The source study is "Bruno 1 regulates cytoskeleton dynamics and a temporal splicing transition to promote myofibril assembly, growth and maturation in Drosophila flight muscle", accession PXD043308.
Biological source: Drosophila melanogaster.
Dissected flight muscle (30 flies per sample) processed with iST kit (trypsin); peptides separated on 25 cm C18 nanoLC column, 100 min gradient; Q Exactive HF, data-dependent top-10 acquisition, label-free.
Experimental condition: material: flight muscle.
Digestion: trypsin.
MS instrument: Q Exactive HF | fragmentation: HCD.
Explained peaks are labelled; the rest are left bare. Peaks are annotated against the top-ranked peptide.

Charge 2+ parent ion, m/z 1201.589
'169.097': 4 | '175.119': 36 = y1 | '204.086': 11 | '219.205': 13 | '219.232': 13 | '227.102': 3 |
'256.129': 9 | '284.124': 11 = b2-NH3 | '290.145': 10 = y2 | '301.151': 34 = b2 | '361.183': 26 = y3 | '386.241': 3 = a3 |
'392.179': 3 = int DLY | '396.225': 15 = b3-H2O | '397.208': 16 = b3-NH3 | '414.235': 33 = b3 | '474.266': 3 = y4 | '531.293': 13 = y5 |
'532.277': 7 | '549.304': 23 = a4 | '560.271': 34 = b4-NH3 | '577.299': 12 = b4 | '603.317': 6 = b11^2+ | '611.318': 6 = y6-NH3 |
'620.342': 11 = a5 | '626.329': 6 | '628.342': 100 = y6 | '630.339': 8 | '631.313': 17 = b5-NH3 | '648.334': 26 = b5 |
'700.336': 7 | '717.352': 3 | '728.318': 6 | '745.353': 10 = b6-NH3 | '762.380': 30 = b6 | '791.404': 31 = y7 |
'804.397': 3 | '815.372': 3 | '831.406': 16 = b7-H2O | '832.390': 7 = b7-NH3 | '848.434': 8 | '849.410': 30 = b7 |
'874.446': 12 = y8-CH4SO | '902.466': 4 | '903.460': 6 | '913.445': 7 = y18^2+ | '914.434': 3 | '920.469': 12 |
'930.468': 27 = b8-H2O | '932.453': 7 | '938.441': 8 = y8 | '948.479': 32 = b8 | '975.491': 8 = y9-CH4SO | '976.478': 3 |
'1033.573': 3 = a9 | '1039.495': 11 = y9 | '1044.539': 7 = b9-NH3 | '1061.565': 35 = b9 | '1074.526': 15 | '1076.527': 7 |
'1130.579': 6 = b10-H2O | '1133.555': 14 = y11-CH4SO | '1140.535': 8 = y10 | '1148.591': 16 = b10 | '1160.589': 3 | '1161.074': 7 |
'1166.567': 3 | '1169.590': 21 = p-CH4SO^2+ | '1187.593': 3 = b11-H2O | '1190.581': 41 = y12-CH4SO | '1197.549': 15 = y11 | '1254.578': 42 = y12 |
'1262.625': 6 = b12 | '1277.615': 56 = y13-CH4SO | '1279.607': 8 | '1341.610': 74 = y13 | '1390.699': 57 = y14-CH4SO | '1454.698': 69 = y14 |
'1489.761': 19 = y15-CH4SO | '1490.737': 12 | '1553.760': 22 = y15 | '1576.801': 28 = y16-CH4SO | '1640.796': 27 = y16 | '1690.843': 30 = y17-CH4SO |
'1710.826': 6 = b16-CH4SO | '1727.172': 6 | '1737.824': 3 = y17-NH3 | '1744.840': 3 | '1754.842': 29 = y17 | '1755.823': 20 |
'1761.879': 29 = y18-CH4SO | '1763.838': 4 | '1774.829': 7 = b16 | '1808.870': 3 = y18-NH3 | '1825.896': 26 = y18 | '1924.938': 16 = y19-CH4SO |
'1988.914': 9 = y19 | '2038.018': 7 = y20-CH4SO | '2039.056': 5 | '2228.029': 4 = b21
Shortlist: {"(cam)-KDLYANSVLSGGTTM(ox)YPGIADR": "50%", "K(cam)DLYANSVLSGGTTM(ox)YPGIADR": "20%"}
The doubt is over which residue is modified.
Measured neutral mass: 2401.163 Da